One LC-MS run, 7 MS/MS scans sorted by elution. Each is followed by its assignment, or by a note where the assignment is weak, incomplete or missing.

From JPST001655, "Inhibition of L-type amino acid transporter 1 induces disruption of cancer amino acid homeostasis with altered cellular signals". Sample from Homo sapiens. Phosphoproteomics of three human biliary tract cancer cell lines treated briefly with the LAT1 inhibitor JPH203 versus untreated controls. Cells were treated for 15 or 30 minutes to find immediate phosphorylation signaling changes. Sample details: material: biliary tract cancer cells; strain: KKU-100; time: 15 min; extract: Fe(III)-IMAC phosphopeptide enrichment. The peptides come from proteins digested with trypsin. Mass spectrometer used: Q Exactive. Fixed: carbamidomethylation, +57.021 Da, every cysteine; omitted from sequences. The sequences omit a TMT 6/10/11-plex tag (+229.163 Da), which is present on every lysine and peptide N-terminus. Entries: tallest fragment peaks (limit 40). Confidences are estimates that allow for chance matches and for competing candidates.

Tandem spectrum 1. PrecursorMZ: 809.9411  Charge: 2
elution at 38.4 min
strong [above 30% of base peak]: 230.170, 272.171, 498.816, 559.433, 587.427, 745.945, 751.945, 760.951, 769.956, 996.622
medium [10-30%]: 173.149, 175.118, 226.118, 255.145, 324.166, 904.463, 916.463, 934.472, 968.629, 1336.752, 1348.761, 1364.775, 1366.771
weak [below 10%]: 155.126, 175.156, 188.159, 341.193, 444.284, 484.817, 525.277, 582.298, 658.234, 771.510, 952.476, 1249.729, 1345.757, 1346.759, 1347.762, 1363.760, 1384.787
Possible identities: {"KPSPQPSS(ph)PR": "very high"}
Bonds covered: 5 of 9
Order not fixed by the main ion series: P2-S3, P4-Q5, P6-S8
Fragment ions:
mz,ion
272.171,y2
230.170,intact tag
587.427,b1
760.951,precursor-H3PO4²⁺
498.816,b5²⁺
996.622,b5
559.433,a1
175.118,y1
934.472,y9-H3PO4
968.629,a5
226.118,int. PQ
255.145,y2-NH3
525.277,y5-H3PO4
341.193,y3-H3PO4
1249.729,b8-H3PO4
771.510,b3

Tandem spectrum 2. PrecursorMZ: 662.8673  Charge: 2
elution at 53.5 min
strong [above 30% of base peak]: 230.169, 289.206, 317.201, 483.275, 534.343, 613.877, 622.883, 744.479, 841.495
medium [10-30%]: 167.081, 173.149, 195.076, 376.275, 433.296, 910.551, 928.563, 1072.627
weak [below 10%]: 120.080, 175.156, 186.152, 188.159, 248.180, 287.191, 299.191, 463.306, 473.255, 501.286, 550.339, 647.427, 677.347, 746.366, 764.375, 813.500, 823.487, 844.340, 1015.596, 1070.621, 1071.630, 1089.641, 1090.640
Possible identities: {"SPS(ph)PLTGK": "high", "S(ph)PSPLTGK": "very low"}
Same sequence; the site is what is uncertain.
Bonds covered: 6 of 7
Order not fixed by the main ion series: P2-S3
Fragment ions (first sequence):
mz,ion
230.169,intact tag
317.201,b1
744.479,y5
483.275,b3-H3PO4
613.877,precursor-H3PO4²⁺
534.343,y3
289.206,a1
433.296,y2
910.551,y7-H3PO4
376.275,y1
813.500,y6-H3PO4
647.427,y4

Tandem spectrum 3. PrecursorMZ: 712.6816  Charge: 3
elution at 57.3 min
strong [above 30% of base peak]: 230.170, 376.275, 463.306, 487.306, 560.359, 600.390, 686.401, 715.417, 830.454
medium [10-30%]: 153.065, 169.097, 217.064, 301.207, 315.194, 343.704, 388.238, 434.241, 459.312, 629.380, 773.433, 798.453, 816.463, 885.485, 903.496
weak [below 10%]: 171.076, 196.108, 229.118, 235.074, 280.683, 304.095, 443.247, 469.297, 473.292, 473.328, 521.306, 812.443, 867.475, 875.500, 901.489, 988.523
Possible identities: {"ASVLDTSM(ox)SAGSGS(ph)PSK": "very high"}
Bonds covered: 10 of 16
Order not fixed by the main ion series: M8-S14
Fragment ions:
mz,ion
715.417,b5
560.359,y3
487.306,b3
230.170,intact tag
600.390,b4
686.401,y5-H3PO4
376.275,y1
830.454,y7-H3PO4
463.306,y2
816.463,b6
388.238,b2
885.485,b7-H2O
903.496,b7
315.194,y4-H3PO4²⁺
343.704,y5-H3PO4²⁺
459.312,a3
217.064,int. SM(ox)-H2O
301.207,b1
773.433,y6-H3PO4
798.453,b6-H2O
629.380,y4-H3PO4
235.074,int. SM(ox)
988.523,y9-H3PO4
901.489,y8-H3PO4
280.683,y3²⁺
229.118,int. LD
469.297,b3-H2O
875.500,a7

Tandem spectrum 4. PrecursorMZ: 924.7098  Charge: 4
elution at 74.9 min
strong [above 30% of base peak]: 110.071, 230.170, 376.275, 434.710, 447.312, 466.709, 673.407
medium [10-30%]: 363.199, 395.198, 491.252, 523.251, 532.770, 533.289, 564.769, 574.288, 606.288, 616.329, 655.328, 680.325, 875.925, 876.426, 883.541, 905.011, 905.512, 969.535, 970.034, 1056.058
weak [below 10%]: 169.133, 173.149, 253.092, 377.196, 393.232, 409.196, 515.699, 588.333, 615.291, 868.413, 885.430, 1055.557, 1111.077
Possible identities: {"SFS(ph)M(ox)HDLTTIQGDEPVGQRPYQPLPEAK": "low", "S(ph)FSM(ox)HDLTTIQGDEPVGQRPYQPLPEAK": "low"}
Same sequence; the site is what is uncertain.
Fragment ions (first sequence):
mz,ion
466.709,b6-H3PO4²⁺
230.170,intact tag
673.407,y4
110.071,imm. H
376.275,y1
447.312,y2
905.512,y14²⁺ M+1
883.541,y6
523.251,b7-H3PO4²⁺
970.034,y15²⁺ M+1
905.011,y14²⁺
1056.058,y17²⁺ M+1
969.535,y15²⁺
533.289,b3-H3PO4
680.325,b4-H3PO4
409.196,b5-H3PO4²⁺
515.699,b6²⁺
253.092,int. HD
1111.077,y18-NH3²⁺
1055.557,y17²⁺

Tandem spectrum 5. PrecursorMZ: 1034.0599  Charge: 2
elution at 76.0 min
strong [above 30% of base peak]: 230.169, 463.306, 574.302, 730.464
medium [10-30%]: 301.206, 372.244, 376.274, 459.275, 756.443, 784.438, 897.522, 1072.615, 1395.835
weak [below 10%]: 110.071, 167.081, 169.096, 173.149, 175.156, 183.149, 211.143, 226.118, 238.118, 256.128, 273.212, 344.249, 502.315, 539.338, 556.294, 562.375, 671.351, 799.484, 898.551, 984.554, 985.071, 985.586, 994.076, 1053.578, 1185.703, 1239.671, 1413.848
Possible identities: {"AASDPLLSSVS(ph)PAVSK": "very high"}
Bonds covered: 12 of 15
Order not fixed by the main ion series: S9-S11, P12-A13
Fragment ions:
mz,ion
574.302,b4
230.169,intact tag
730.464,y5
463.306,y2
301.206,b1
376.274,y1
784.438,b6
372.244,b2
459.275,b3
1395.835,y12-H3PO4
897.522,b7
1072.615,y9-H3PO4
756.443,a6
985.071,precursor-H3PO4²⁺
273.212,a1
562.375,y3
671.351,b5
1239.671,b11-H3PO4
985.586,y8-H3PO4
799.484,y6-H3PO4
898.551,y7-H3PO4
344.249,a2
169.096,int. PA
1053.578,b9-H2O
1185.703,y10-H3PO4
984.554,b8
211.143,int. PL
183.149,int. PL-CO
556.294,b4-H2O

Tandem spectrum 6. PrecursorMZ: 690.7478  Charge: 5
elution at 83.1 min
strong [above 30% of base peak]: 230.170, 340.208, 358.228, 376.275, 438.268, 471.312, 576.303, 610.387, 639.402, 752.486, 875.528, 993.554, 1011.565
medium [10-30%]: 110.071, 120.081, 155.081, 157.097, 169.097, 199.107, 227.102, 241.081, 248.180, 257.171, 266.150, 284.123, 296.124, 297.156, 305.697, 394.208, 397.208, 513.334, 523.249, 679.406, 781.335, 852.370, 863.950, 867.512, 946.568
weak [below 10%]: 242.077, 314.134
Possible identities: {"QLPALDGSLMGPESPPAQEEEAPVS(ph)PHK": "high"}
Bonds covered: 9 of 27
Order not fixed by the main ion series: P3-A4, G7-S8, L9-S25
Fragment ions:
mz,ion
639.402,b4
471.312,b2
376.275,y1
993.554,b8-H2O
438.268,y6-H3PO4²⁺
340.208,y4-H3PO4²⁺
875.528,y6-H3PO4
358.228,b1
230.170,intact tag
610.387,y3
1011.565,b8
752.486,b5
513.334,y2
227.102,int. PE
867.512,b6
266.150,int. PPA
679.406,y4-H3PO4
155.081,int. GP
257.171,y2²⁺
169.097,int. PA
297.156,int. PAQ
394.208,int. PPAQ
305.697,y3²⁺
863.950,y14-H3PO4²⁺
296.124,int. PES-H2O
397.208,int. PALD
523.249,int. PPAQE
110.071,imm. H
199.107,int. PE-CO
284.123,int. GPE
946.568,y7-H3PO4
314.134,int. PES

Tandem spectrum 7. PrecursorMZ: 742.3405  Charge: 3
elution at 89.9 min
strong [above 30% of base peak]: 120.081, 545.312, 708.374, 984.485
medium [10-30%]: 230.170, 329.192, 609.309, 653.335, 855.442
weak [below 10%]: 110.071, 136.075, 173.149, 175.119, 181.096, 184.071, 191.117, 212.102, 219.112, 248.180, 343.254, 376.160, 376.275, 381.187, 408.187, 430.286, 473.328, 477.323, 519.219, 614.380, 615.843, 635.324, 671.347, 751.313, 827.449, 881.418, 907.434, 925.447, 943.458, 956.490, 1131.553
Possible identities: {"ISDYFEFAGGSAPGTS(ph)PGR": "high", "ISDYFEFAGGSAPGT(ph)SPGR": "very low"}
Same sequence; the site is what is uncertain.
Bonds covered: 10 of 18
Order not fixed by the main ion series: A8-A12, P13-S16, P17-G18
Fragment ions (first sequence):
mz,ion
120.081,imm. F
545.312,b3
984.485,b6
708.374,b4
855.442,b5
230.170,intact tag
329.192,y3
653.335,y7-H3PO4
175.119,y1
343.254,b1
136.075,imm. Y
956.490,a6
827.449,a5
376.160,y7²⁺
191.117,int. FA-CO
751.313,y7
925.447,y11-H3PO4
430.286,b2
1131.553,b7
219.112,int. FA